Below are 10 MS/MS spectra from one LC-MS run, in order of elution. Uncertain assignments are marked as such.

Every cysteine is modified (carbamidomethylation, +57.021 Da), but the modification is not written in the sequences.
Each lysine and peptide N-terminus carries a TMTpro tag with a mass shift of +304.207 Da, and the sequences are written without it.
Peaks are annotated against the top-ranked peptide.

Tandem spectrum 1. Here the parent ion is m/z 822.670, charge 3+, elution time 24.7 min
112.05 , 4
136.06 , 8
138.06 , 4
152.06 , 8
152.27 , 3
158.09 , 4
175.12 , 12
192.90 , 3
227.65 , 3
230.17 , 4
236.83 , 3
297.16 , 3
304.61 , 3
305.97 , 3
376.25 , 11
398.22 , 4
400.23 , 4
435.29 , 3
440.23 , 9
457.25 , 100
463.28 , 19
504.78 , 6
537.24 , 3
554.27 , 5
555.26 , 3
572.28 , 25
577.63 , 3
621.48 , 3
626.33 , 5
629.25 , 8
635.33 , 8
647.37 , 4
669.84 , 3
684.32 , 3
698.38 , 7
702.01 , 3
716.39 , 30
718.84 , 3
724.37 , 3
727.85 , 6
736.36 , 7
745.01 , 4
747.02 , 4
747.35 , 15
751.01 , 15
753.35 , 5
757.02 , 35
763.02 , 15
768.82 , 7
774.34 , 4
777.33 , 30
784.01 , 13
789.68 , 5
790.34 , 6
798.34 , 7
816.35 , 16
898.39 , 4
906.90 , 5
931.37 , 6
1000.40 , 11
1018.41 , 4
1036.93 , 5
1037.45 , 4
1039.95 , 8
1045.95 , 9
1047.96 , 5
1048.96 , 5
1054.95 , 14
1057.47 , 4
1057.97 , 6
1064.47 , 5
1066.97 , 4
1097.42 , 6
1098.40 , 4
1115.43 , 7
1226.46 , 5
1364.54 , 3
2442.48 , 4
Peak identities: 175.12 y1 +R, 400.23 y3 +PQ, 457.25 y4 +G, 572.28 y5 +D, 816.35 y7 +ED, 931.37 y8 +D, 376.25 b1 +A, 463.28 b2 +S, 647.37 b4 +PS, 684.32 b10^2, 158.09 y1-17, 440.23 y4-17, 554.27 y5-18, 555.26 y5-17, 798.34 y7-18, 1000.40 y9-98, 1115.43 y10-98, 777.33 y14-98^2, 716.39 b5-98, 635.33 b10-98^2, 435.29 a2, 789.68 prec-98^3
Top hit: ASPSS[Phospho]PGRQDS[Phospho]DEDDGPQR picked at isotope +1
Probability: 0.98
Other possibilities: none close

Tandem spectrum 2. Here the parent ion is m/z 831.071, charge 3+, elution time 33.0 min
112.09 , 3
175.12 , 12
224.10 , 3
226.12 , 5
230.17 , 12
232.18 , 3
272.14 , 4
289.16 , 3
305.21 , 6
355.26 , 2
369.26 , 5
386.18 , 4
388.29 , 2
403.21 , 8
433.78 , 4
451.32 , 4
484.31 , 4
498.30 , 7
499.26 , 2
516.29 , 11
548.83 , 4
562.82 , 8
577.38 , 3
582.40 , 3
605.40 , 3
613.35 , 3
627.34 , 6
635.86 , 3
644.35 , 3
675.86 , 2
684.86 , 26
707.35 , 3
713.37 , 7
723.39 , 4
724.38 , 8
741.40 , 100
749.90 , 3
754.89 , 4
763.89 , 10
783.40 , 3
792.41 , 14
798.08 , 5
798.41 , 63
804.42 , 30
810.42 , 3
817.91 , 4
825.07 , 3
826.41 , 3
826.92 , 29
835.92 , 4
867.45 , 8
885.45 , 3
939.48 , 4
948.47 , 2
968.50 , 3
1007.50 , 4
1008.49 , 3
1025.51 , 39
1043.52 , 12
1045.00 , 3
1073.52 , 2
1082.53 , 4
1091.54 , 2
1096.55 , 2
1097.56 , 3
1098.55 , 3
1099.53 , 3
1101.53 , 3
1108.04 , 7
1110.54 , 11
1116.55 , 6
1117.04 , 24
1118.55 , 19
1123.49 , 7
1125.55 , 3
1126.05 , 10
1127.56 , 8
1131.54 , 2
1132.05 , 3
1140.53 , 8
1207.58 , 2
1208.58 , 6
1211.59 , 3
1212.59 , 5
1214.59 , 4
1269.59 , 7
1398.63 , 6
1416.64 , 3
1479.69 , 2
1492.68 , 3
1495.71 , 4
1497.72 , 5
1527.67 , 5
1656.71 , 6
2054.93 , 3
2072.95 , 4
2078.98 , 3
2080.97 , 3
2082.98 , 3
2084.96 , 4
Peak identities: 175.12 y1 +R, 289.16 y2 +N, 403.21 y3 +N, 516.29 y4 +L, 644.35 y5 +Q, 741.40 y6 +P, 1123.49 y10, 369.26 b1^2 +K, 433.78 b2^2 +E, 498.30 b3^2 +E, 562.82 b4^2 +E, 627.34 b5^2 +E, 684.86 b6^2 +D, 713.37 b7^2 +G, 763.89 b8^2 +T, 792.41 b9^2 +G, 1045.00 b13^2, 272.14 y2-17, 386.18 y3-17, 499.26 y4-17, 724.38 y6-17, 810.42 y7-98, 867.45 y8-98, 968.50 y9-98, 1025.51 y10-98, 1140.53 y11-98, 1269.59 y12-98, 1398.63 y13-98, 1527.67 y14-98, 1656.71 y15-98, 675.86 b6-18^2, 754.89 b8-18^2, 783.40 b9-18^2, 826.92 b10-98^2, 939.48 b12-98^2, 798.41 prec-98^3, 825.07 prec-18^3, 226.12 PQ internal, 112.09 immonium R-17, 305.21 whole tag
Top hit: KEEEEDGTGS[Phospho]PQLNNR
Probability: 0.95
Other possibilities: none close

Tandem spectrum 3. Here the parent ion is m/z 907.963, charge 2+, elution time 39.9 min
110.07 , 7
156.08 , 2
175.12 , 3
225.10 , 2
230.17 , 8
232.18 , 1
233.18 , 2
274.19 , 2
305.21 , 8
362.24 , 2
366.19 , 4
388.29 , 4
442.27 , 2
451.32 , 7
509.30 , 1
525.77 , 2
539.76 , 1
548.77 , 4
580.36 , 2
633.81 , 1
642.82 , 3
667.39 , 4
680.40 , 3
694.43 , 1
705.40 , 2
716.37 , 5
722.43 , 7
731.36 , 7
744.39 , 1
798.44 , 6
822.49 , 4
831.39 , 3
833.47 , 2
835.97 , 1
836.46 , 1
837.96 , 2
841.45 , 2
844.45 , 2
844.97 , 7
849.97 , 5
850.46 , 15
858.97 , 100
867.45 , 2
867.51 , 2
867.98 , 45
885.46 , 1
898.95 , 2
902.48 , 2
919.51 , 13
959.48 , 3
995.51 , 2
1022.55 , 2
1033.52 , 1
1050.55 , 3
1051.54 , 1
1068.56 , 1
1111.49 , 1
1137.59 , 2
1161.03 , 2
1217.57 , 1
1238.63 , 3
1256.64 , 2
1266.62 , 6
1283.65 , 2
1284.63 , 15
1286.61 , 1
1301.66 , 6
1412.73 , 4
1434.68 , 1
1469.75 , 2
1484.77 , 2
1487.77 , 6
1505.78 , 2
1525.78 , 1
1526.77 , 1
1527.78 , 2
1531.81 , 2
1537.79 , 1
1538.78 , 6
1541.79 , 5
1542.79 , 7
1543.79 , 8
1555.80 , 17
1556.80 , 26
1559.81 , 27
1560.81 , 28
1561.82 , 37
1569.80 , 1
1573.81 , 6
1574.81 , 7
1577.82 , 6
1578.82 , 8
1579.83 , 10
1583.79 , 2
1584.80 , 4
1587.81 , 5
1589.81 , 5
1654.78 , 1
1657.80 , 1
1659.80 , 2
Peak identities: 451.32 y1 +K, 580.36 y2 +E, 667.39 y3 +S, 798.44 y4 +M, 362.24 b1 +G, 509.30 b2 +F, 722.43 b4 +GR, 867.45 y5-98, 995.51 y6-98, 705.40 b4-17, 833.47 b5-17, 919.51 b6-98, 1050.55 b7-98, 525.77 b7-98^2, 1137.59 b8-98, 1266.62 b9-98, 633.81 b9-98^2, 694.43 a4, 858.97 prec-98^2, 898.95 prec-18^2, 305.21 whole tag
Top hit: GFGRQS[Phospho]MSEK
Probability: 0.95
Other possibilities: none close

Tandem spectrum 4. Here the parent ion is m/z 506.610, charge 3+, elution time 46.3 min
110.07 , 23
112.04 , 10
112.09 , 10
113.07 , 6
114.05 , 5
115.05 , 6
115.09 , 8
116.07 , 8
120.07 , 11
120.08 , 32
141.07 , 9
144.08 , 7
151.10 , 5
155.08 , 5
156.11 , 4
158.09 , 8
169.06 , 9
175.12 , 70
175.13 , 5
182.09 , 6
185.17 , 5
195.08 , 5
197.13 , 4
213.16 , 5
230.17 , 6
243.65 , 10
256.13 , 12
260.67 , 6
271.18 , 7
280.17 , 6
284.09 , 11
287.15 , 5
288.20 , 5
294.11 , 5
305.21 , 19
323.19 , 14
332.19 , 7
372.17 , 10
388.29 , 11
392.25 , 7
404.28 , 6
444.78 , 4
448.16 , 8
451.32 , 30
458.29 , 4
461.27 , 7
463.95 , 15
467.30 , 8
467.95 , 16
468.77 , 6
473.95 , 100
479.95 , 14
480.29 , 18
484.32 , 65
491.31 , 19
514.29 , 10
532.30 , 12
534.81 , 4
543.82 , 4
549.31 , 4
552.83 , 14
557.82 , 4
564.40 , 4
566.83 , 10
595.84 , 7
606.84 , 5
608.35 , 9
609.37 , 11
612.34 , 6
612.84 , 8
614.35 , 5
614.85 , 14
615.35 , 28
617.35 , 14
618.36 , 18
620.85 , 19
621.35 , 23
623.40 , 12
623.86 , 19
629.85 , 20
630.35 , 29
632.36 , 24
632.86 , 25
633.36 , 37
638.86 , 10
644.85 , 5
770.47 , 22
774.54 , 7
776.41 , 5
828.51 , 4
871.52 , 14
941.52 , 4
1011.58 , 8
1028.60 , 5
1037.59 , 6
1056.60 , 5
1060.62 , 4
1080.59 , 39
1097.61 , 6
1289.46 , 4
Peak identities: 175.12 y1 +R, 288.20 y2 +I, 484.32 y4 +PV, 444.78 y7^2 +TFR, 480.29 y8^2 +A, 392.25 b1 +S, 158.09 y1-17, 271.18 y2-17, 467.30 y4-17, 623.40 y5-17, 770.47 y6-17, 871.52 y7-17, 1028.60 y9-98, 461.27 b2-98, 532.30 b3-98, 468.77 b6-98^2, 566.83 b8-98^2, 473.95 prec-98^3, 112.09 immonium R-17, 120.08 immonium F, 305.21 whole tag
Top hit: SS[Phospho]ATFRPVIR
Probability: 0.95
Other possibilities: none close

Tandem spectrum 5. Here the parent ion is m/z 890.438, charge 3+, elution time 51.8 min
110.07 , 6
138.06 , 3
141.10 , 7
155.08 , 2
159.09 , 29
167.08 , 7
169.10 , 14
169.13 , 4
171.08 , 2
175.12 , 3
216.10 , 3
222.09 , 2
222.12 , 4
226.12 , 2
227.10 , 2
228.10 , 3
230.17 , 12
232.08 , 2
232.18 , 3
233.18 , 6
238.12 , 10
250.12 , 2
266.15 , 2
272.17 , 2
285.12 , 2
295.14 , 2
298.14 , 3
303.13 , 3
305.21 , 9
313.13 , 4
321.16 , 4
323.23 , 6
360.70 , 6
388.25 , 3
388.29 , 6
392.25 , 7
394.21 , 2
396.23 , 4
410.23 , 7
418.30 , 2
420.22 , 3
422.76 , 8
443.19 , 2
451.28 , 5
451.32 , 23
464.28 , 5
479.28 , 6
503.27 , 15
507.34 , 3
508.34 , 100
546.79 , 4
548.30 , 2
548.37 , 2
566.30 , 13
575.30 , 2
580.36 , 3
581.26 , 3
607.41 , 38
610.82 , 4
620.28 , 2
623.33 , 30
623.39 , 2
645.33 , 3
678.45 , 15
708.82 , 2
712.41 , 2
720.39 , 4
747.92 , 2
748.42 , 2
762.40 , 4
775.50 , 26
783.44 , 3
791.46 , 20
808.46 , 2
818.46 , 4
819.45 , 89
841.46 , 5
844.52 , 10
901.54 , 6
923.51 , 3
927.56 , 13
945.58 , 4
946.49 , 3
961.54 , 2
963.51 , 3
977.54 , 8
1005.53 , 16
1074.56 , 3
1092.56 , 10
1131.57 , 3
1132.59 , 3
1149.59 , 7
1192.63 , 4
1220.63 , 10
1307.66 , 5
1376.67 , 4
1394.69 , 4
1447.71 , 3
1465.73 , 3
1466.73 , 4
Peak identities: 451.32 y1 +K, 508.34 y2 +G, 607.41 y3 +V, 678.45 y4 +A, 775.50 y5 +P, 388.25 y5^2, 392.25 b1 +S, 479.28 b2 +S, 623.33 b4 +SG, 720.39 b5 +P, 819.45 b6 +V, 1005.53 b7 +W, 1092.56 b8 +S, 1149.59 b9 +G, 1220.63 b10 +A, 1307.66 b11 +S, 1394.69 b12 +S, 1465.73 b13 +A, 844.52 y6-98, 422.76 y6-98^2, 945.58 y7-98, 548.30 b3-18, 1074.56 b8-18, 1131.57 b9-18, 1376.67 b12-18, 1447.71 b13-18, 791.46 a6, 977.54 a7, 1192.63 a10, 141.10 PA-28 internal, 155.08 GP internal, 169.10 PA internal, 216.10 SGA internal, 232.08 AC internal, 303.13 SGAS internal, 159.09 immonium W, 305.21 whole tag, 1466.73 b13 13C
Top hit: SSSGPVWSGASSACTS[Phospho]PAVGK picked at isotope +1
Probability: 0.98
Other possibilities: none close

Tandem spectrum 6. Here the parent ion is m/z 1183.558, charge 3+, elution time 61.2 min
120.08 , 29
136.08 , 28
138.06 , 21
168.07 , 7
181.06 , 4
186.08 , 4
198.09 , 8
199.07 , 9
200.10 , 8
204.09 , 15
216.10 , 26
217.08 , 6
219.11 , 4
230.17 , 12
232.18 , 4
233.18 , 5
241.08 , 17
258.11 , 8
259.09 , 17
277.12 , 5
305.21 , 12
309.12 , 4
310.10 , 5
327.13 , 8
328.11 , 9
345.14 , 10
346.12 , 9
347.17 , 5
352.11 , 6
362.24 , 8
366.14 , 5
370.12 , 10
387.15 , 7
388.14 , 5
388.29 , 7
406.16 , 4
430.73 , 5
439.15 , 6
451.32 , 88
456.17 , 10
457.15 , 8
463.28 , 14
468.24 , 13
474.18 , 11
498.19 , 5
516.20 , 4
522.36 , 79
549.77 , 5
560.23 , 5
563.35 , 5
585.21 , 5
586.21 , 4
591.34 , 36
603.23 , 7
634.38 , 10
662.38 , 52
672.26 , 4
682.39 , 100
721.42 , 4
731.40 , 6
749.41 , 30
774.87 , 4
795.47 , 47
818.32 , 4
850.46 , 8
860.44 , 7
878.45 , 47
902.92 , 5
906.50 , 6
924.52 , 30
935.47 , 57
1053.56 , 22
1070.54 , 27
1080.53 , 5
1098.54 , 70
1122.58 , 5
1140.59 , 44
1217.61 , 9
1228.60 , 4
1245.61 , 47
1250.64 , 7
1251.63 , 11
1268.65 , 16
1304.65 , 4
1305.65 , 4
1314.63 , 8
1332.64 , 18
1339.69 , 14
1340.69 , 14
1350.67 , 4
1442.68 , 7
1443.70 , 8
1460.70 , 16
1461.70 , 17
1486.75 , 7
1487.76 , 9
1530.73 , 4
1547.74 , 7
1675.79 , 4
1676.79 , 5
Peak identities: 451.32 y1 +K, 522.36 y2 +A, 682.39 y3 +C, 795.47 y4 +L, 924.52 y5 +E, 1053.56 y6 +E, 1140.59 y7 +S, 1268.65 y8 +Q, 1339.69 y9 +A, 1486.75 y10 +F, 362.24 b1 +G, 463.28 b2 +T, 591.34 b3 +Q, 662.38 b4 +A, 749.41 b5 +S, 878.45 b6 +E, 935.47 b7 +G, 1098.54 b8 +Y, 1245.61 b9 +F, 1332.64 b10 +S, 1460.70 b11 +Q, 1547.74 b12 +S, 1675.79 b13 +Q, 906.50 y5-18, 1122.58 y7-18, 1250.64 y8-18, 1251.63 y8-17, 731.40 b5-18, 860.44 b6-18, 1080.53 b8-18, 1314.63 b10-18, 1442.68 b11-18, 563.35 a3, 634.38 a4, 721.42 a5, 850.46 a6, 1070.54 a8, 1217.61 a9, 1304.65 a10, 198.09 SQ-18 internal, 199.07 SE-18 internal, 200.10 QA internal, 216.10 SQ internal, 217.08 SE internal, 219.11 FA internal, 241.08 EE-18 internal, 258.11 QE internal, 259.09 EE internal, 277.12 EF internal, 327.13 SQE-18 internal, 328.11 SEE-18 internal, 345.14 SQE internal, 346.12 SEE internal, 347.17 FAQ internal, 370.12 EEE-18 internal, 387.15 QEE internal, 388.14 EEE internal, 406.16 EEF internal, 474.18 SQEE internal, 516.20 QEEE internal, 120.08 immonium F, 136.08 immonium Y, 305.21 whole tag, 1305.65 a10 13C, 1340.69 y9 13C, 1443.70 b11-18 13C, 1461.70 b11 13C, 1487.76 y10 13C, 1676.79 b13 13C
Top hit: GTQASEGYFSQSQEEEFAQSEELCAK
Probability: 0.99
Other possibilities: none close

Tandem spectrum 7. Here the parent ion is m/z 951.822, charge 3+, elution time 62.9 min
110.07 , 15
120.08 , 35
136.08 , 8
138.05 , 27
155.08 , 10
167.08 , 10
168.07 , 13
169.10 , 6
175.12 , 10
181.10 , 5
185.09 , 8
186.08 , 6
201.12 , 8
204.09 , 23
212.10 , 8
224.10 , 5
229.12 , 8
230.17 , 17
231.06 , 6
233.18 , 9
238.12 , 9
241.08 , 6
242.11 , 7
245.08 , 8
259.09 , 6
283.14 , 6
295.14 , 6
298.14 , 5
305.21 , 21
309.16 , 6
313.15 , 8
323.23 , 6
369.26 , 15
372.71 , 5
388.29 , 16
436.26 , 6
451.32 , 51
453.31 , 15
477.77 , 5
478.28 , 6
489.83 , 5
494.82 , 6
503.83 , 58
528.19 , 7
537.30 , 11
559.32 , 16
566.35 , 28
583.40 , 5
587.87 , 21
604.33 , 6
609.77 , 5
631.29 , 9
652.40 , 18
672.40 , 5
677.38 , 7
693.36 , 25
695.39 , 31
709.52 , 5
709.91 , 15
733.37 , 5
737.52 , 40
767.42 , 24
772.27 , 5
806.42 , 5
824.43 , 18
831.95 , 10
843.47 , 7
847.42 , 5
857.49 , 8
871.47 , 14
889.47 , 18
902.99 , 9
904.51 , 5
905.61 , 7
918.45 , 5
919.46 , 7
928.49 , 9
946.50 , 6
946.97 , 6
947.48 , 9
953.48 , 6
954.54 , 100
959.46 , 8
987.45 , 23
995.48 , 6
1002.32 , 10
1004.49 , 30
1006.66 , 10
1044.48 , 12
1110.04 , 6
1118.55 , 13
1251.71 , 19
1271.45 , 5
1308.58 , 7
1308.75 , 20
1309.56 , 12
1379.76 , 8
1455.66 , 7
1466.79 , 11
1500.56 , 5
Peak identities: 175.12 y1 +R, 559.32 y5, 672.40 y6 +L, 857.49 y9 +GGA, 954.54 y10 +P, 477.77 y10^2, 1251.71 y13 +PSL, 1308.75 y14 +G, 1379.76 y15 +A, 1466.79 y16 +S, 806.42 b5-98, 1455.66 b12-18, 305.21 whole tag, 478.28 y10^2 13C
Top hit: M[Oxidation]TSS[Phospho]PVGPGTASAGPSLPGGALPTSVR picked at isotope +1
Probability: 0.50
Other possibilities: MTSSPVGP[Oxidation]GT[Phospho]ASAGPSLPGGALPTSVR picked at isotope +1 - 0.15; M[Oxidation]TS[Phospho]SPVGPGTASAGPSLPGGALPTSVR picked at isotope +1 - 0.10
The peaks do not settle the modification site.

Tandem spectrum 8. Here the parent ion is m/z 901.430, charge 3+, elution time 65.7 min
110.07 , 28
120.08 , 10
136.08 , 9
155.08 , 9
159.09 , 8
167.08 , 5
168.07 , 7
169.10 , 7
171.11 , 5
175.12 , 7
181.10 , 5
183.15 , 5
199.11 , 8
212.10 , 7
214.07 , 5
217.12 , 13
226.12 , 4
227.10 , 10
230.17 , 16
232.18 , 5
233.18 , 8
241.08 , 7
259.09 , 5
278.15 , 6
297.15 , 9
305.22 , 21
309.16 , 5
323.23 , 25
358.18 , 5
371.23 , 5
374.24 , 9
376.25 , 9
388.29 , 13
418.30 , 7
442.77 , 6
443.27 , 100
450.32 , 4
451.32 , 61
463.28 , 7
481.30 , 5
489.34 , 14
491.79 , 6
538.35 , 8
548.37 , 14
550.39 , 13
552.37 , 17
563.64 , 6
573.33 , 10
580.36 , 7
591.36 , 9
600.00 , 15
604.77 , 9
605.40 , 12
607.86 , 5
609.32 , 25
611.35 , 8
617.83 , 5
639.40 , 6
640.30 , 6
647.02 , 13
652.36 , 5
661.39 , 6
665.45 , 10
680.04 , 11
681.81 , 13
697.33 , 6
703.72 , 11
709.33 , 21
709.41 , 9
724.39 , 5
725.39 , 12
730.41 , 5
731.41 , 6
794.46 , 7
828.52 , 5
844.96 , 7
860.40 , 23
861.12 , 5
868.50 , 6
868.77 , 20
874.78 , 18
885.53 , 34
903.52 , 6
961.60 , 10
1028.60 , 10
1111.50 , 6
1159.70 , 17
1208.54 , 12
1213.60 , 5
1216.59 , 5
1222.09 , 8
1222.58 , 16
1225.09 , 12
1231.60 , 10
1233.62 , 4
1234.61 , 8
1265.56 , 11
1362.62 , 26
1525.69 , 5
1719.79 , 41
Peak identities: 175.12 y1 +R, 640.30 y6, 697.33 y7 +G, 1111.50 y12, 1208.54 y13 +P, 604.77 y13^2, 1265.56 y14 +G, 1362.62 y15 +P, 681.81 y15^2, 1525.69 y16 +Y, 1719.79 y18 +PP, 860.40 y18^2, 591.36 b2-17, 885.53 b5-98, 443.27 b5-98^2, 491.79 b6-98^2, 868.77 prec-98^3, 212.10 GPG internal, 309.16 PGPG internal, 358.18 PPY internal, 120.08 immonium F, 136.08 immonium Y, 159.09 immonium W, 305.22 whole tag
Top hit: FRPPT[Phospho]PPYPGPGGGGWGSGSSFR
Probability: 0.90
Other possibilities: none close

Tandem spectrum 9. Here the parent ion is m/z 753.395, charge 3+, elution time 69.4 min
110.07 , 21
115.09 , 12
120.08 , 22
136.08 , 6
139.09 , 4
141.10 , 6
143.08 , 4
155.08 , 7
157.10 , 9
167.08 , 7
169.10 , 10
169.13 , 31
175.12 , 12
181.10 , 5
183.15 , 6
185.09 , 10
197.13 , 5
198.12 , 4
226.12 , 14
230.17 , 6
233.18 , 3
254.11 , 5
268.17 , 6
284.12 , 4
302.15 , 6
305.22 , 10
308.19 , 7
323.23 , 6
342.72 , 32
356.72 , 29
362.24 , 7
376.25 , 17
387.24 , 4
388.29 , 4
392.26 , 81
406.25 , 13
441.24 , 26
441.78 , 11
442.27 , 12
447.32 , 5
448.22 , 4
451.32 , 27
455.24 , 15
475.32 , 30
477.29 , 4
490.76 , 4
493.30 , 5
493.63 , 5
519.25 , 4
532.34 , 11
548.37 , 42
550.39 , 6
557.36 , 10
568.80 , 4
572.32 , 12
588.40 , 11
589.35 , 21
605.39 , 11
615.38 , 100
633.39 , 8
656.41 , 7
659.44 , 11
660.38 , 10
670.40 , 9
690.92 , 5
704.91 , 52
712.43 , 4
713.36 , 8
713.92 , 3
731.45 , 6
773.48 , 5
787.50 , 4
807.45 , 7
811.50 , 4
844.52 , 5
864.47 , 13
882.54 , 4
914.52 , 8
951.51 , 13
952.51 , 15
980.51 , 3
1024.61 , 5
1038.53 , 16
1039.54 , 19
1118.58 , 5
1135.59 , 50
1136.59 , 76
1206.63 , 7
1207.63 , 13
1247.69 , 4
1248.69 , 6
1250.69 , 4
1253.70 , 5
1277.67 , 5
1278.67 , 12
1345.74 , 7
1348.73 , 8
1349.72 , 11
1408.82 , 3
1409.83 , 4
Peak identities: 175.12 y1 +R, 589.35 y5, 660.38 y6 +A, 807.45 y7 +F, 864.47 y8 +G, 951.51 y9 +S, 1038.53 y10 +S, 1135.59 y11 +P, 1206.63 y12 +A, 1277.67 y13 +A, 376.25 b1 +A, 475.32 b2 +V, 532.34 b3 +G, 713.36 b4 +T[Phospho], 980.51 b7 +PVA, 572.32 y5-17, 615.38 b4-98, 712.43 b5-98, 811.50 b6-98, 882.54 b7-98, 1024.61 b9-98, 447.32 a2, 226.12 APG internal, 268.17 PVA internal, 302.15 PGF internal, 120.08 immonium F, 305.22 whole tag, 952.51 y9 13C, 1039.54 y10 13C, 1136.59 y11 13C, 1207.63 y12 13C, 1278.67 y13 13C
Top hit: AVGT[Phospho]PVAAAPSSGFAPGFLR picked at isotope +1
Probability: 0.99
Other possibilities: none close

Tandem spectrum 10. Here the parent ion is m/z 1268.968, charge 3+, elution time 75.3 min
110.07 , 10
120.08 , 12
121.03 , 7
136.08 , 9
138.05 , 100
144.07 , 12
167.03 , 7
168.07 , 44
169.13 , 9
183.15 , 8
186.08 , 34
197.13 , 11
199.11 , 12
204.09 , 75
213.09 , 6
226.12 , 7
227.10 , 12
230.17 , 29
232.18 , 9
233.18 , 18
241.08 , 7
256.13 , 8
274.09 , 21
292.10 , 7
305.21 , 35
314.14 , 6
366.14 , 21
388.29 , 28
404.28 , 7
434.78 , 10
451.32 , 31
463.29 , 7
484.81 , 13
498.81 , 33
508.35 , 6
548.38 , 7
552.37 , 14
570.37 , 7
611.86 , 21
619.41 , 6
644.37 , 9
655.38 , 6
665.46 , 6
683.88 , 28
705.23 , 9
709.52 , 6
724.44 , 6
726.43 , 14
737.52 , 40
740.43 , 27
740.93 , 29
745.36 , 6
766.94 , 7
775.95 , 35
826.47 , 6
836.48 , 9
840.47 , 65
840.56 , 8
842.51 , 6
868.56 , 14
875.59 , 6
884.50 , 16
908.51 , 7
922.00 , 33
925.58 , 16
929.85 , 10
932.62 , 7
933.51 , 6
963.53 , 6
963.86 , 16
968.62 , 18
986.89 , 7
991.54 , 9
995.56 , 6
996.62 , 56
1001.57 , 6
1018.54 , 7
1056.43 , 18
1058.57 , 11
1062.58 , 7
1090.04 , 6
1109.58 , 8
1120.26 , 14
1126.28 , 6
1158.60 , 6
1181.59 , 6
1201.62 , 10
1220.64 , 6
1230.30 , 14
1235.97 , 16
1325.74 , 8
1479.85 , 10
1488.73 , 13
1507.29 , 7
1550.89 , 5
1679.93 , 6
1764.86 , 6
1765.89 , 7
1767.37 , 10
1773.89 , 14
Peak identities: 737.52 b1 +K, 868.56 b2 +M, 434.78 b2^2, 925.58 b3 +G, 463.29 b3^2, 996.62 b4 +A, 498.81 b4^2, 611.86 b6^2 +PE, 655.38 b7^2 +S, 683.88 b8^2 +G, 1479.85 b9 +L, 740.43 b9^2, 1550.89 b10 +A, 775.95 b10^2, 1679.93 b11 +E, 840.47 b11^2, 922.00 b12^2 +Y, 1109.58 b15^2 +LFD, 1325.74 b16^2 +K, 705.23 y7-98, 1056.43 y10-98, 1488.73 y11-98, 766.94 b10-18^2, 709.52 a1, 840.56 a2, 968.62 a4, 1235.97 prec-98^3, 226.12 GAP internal, 314.14 PES internal, 110.07 immonium H, 120.08 immonium F, 136.08 immonium Y, 305.21 whole tag, 740.93 b9^2 13C
Top hit: KMGAPESGLAEYLFDKHTLGDS[Phospho]DNES picked at isotope +1
Probability: 0.55
Other possibilities: KMGAPESGLAEYLFDKHT[Phospho]LGDSDNES picked at isotope +1 - 0.30
The peaks do not settle the modification site.

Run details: The sample is from Homo sapiens. Proteolysis: trypsin. MS/MS on Orbitrap Exploris 480, fragmentation by HCD.